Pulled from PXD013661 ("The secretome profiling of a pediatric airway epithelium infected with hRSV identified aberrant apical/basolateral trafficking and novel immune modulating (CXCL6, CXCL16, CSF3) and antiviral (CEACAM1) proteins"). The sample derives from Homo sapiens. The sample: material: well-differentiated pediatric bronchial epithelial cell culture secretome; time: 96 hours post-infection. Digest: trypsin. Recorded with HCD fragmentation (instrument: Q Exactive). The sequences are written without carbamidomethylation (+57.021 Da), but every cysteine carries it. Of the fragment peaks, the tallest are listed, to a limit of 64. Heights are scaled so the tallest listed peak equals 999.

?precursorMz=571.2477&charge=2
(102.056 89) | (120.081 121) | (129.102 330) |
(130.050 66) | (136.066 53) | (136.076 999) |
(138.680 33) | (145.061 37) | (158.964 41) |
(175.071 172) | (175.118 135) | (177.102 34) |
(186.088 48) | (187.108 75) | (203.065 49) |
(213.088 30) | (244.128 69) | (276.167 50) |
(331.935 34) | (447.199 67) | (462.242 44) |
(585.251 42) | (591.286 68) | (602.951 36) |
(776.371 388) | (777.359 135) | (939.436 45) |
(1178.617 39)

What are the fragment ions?
175.118 is y1 +R, 276.167 is y2 +T, 462.242 is y3 +W, 591.286 is y4 +E, 776.371 is y6 +GQ, 939.436 is y7 +Y, 203.065 is b2 +DS, 175.071 is a2, 186.088 is int. GQ, 102.056 is imm E, 136.076 is imm Y

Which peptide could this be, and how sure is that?
DSYGQEWTR (99%)

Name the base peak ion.
The ion imm Y accounts for m/z 136.076: the immonium ion of tyrosine.

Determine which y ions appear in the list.
y1, y2, y3, y4, y6 and y7.